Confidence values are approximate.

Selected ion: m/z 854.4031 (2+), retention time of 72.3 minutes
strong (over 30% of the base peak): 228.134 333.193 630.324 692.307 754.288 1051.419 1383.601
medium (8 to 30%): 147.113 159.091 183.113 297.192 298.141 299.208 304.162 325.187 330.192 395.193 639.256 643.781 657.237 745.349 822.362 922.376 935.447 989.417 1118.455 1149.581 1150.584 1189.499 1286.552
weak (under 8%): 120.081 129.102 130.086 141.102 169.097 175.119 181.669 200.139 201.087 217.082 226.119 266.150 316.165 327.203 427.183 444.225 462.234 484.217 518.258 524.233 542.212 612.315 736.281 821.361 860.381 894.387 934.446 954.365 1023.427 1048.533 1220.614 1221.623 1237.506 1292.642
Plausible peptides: no peptide assigned

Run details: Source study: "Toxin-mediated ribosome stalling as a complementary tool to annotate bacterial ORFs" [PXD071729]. Species of origin: Mycobacterium tuberculosis H37Rv. The peptides come from proteins digested with trypsin. Data acquired on Orbitrap Eclipse.